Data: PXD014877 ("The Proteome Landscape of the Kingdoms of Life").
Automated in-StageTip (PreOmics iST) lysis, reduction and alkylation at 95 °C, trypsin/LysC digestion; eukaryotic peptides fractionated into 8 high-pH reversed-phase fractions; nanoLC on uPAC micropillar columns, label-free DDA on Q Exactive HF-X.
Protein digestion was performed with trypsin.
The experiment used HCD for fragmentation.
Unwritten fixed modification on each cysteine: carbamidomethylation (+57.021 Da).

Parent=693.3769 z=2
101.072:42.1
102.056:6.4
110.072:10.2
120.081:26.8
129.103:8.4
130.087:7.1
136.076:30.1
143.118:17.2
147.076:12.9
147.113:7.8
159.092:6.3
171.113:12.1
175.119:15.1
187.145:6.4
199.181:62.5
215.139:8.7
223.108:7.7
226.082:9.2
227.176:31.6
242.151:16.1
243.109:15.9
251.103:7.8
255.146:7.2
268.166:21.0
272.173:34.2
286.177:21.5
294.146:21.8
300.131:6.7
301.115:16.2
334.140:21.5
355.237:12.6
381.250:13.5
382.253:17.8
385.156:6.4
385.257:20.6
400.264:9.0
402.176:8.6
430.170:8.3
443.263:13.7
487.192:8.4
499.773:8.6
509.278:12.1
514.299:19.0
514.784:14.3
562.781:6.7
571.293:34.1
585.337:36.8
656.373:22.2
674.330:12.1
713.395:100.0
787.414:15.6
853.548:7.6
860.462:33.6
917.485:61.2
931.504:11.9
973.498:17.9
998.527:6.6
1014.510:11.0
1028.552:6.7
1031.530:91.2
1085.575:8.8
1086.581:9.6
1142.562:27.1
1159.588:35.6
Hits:
#1 LLQNGFGAAELPR (prob. 0.90)
Chemical formula: C62H100N18O18; Mass error: -5.1 ppm; Taxon: Gallus gallus; Precursor neutral mass: 1384.739 Da
Matched peaks: {"y1": 175.119, "y2": 272.173, "y3": 385.257, "y4": 514.299, "y5": 585.337, "y6": 656.373, "y7": 713.395, "y8": 860.462, "y9": 917.485, "y10": 1031.530, "y11": 1159.588, "b2": 227.176, "b3": 355.237, "y2-17": 255.146, "y10-17": 1014.510, "y11-17": 1142.562, "y11-18^2": 571.293, "b5-17": 509.278, "a2": 199.181, "int(LQ)": 242.151, "int(QN)": 243.109, "int(QNG)": 300.131, "immonium Q": 101.072, "immonium E": 102.056, "immonium F": 120.081}